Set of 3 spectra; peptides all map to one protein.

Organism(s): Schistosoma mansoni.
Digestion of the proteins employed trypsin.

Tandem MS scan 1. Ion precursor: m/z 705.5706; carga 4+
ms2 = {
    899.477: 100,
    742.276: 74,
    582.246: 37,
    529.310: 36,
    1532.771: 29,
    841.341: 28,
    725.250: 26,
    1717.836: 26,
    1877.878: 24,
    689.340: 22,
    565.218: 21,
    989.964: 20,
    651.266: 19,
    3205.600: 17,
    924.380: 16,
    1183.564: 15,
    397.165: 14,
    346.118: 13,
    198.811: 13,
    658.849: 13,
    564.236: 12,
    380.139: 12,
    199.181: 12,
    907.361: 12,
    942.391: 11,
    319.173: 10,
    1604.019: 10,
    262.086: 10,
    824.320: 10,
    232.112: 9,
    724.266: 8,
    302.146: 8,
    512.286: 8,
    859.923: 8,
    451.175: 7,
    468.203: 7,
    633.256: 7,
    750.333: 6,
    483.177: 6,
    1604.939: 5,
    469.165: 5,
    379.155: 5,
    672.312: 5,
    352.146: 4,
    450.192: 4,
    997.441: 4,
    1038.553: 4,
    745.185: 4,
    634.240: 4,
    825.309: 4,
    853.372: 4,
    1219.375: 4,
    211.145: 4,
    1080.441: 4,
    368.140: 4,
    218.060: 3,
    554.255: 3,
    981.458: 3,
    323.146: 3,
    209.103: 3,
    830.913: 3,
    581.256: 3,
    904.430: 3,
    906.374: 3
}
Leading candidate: QMHANC(+57.02)VTC(+57.02)GQTDNFRPIC(+57.02)PIGSR - 99%
Explained peaks: 319.173 (y(3)+), 529.310 (y(5)+), 689.340 (y(6)+), 899.477 (y(8)+), 658.849 (y(11)++), 1532.771 (y(13)+), 830.913 (y(14)++), 1717.836 (y(15)+), 1877.878 (y(16)+), 989.964 (y(17)++), 397.165 (b(3)+), 468.203 (b(4)+), 582.246 (b(5)+), 742.276 (b(6)+), 841.341 (b(7)+), 942.391 (b(8)+), 853.372 (b(22)+++), 302.146 (y(3)-NH3+), 512.286 (y(5)-NH3+), 672.312 (y(6)-NH3+), 1038.553 (y(9)-NH3+), 981.458 (y(17)-NH3++), 379.155 (b(3)-H2O+), 380.139 (b(3)-NH3+), 450.192 (b(4)-H2O+), 451.175 (b(4)-NH3+), 564.236 (b(5)-H2O+), 565.218 (b(5)-NH3+), 724.266 (b(6)-H2O+), 725.250 (b(6)-NH3+), 824.320 (b(7)-NH3+), 924.380 (b(8)-H2O+), 232.112 (a(2)+), 209.103 (internal HA), 211.145 (internal PI), 218.060 (internal C(+57.02)G), 262.086 (internal TC(+57.02)), 323.146 (internal HAN), 346.118 (internal ANC(+57.02)), 483.177 (internal HANC(+57.02))

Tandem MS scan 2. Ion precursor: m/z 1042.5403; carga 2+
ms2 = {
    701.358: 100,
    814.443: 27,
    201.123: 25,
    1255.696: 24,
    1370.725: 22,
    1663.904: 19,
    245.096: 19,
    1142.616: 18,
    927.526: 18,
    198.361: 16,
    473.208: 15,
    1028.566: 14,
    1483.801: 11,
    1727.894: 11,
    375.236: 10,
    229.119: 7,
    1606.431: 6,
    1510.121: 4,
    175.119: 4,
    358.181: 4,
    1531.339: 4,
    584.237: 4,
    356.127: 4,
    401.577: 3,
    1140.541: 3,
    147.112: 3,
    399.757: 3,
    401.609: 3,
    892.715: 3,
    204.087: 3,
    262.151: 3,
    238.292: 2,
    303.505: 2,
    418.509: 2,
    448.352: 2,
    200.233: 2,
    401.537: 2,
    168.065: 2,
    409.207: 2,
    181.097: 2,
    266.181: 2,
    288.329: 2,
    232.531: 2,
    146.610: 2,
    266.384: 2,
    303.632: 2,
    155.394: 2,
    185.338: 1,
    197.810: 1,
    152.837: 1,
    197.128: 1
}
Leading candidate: DIQPM(+15.99)LDLNTLLPNDLSR - 99%
Explained peaks: 175.119 (y(1)+), 262.151 (y(2)+), 375.236 (y(3)+), 701.358 (y(6)+), 814.443 (y(7)+), 927.526 (y(8)+), 1028.566 (y(9)+), 1142.616 (y(10)+), 1255.696 (y(11)+), 1370.725 (y(12)+), 1483.801 (y(13)+), 1727.894 (y(15)+), 229.119 (b(2)+), 1663.904 (y(15)-CH4SO+), 584.237 (b(5)-NH3+), 201.123 (a(2)+), 245.096 (internal PM(+15.99)), 358.181 (internal PM(+15.99)L), 473.208 (internal PM(+15.99)LD)

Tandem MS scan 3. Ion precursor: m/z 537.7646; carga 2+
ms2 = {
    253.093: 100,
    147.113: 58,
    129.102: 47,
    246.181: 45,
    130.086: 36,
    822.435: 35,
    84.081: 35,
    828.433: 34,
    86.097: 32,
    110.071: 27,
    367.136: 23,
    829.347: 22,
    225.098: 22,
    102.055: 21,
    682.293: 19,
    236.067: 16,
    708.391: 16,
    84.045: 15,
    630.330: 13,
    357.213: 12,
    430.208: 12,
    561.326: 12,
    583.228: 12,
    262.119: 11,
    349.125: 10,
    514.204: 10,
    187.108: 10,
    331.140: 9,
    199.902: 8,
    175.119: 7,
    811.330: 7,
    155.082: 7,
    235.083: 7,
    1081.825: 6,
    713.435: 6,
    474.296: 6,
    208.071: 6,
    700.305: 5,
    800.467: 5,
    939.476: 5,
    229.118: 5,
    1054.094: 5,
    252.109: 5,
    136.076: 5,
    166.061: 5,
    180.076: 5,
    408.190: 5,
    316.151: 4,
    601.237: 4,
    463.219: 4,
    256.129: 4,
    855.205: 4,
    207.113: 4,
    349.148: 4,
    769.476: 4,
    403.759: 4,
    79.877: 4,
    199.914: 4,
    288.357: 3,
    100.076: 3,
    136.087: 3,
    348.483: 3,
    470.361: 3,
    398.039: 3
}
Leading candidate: DHNFSVEVK - 99%
Explained peaks: 147.113 (y(1)+), 246.181 (y(2)+), 474.296 (y(4)+), 561.326 (y(5)+), 708.391 (y(6)+), 822.435 (y(7)+), 253.093 (b(2)+), 367.136 (b(3)+), 514.204 (b(4)+), 601.237 (b(5)+), 700.305 (b(6)+), 829.347 (b(7)+), 129.102 (y(1)-H2O+), 130.086 (y(1)-NH3+), 357.213 (y(3)-H2O+), 235.083 (b(2)-H2O+), 349.125 (b(3)-H2O+), 583.228 (b(5)-H2O+), 682.293 (b(6)-H2O+), 811.330 (b(7)-H2O+), 225.098 (a(2)+), 187.108 (internal SV), 229.118 (internal VE), 252.109 (internal HN), 262.119 (internal NF), 316.151 (internal SVE), 331.140 (internal NFS-H2O), 349.148 (internal NFS), 463.219 (internal FSVE), 84.045 (imm. E-H2O), 84.081 (imm. K-NH3), 102.055 (imm. E), 110.071 (imm. H)

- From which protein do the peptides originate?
  carbonic anhydrase (G4VP62).

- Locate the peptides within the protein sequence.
  DHNFSVEVK (61-69), DIQPMLDLNTLLPNDLSR (171-188), QMHANCVTCGQTDNFRPICPIGSR (226-249).

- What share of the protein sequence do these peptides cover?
  The peptides cover 51 of the 257 residues, i.e. 20%.